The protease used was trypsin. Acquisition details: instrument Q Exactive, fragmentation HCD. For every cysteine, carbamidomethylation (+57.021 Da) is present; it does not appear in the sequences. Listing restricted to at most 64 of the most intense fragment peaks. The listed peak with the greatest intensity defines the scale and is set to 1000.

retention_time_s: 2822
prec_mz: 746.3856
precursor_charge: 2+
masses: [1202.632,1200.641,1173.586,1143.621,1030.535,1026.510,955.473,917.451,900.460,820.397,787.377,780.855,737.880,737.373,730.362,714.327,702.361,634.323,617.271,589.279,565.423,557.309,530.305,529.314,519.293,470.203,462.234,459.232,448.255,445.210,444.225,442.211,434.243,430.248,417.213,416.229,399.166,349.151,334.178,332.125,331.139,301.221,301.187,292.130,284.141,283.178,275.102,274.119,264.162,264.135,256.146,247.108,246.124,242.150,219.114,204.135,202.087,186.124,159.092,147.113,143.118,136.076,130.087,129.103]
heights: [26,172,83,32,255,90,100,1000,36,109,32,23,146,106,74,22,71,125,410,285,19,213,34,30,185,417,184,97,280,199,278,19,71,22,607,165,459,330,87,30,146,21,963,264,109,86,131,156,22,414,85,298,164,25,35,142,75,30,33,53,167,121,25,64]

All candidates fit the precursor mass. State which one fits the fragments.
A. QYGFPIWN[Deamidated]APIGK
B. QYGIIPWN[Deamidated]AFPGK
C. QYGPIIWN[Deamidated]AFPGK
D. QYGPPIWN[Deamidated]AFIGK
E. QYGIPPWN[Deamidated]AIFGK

Choice B (QYGIIPWN[Deamidated]AFPGK). Ion matches (b and y): 6 for A, 15 for B, 11 for C, 6 for D and 8 for E.

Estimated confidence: 0.99
Assignments: 147.113 -> y1+, 204.135 -> y2+, 301.187 -> y3+, 448.255 -> y4+, 519.293 -> y5+, 634.323 -> y6+, 820.397 -> y7+, 917.451 -> y8+, 459.232 -> y8++, 1030.535 -> y9+, 1143.621 -> y10+, 1200.641 -> y11+, 292.130 -> b2+, 349.151 -> b3+, 462.234 -> b4+, 129.103 -> y1-H2O+, 130.087 -> y1-NH3+, 186.124 -> y2-H2O+, 283.178 -> y3-H2O+, 430.248 -> y4-H2O+, 274.119 -> b2-H2O+, 275.102 -> b2-NH3+, 331.139 -> b3-H2O+, 332.125 -> b3-NH3+, 444.225 -> b4-H2O+, 445.210 -> b4-NH3+, 557.309 -> b5-H2O+, 955.473 -> b8-H2O+, 1026.510 -> b9-H2O+, 264.135 -> a2+, 434.243 -> a4+, 737.373 -> prec-H2O++, 219.114 -> internal AF, 256.146 -> internal PW-CO, 284.141 -> internal PW, 334.178 -> internal YGI, 399.166 -> internal PWN[Deamidated], 470.203 -> internal PWN[Deamidated]A, 617.271 -> internal PWN[Deamidated]AF, 714.327 -> internal PWN[Deamidated]AFP, 136.076 -> Imm-Y, 159.092 -> Imm-W, 737.880 -> prec-H2O++ isotope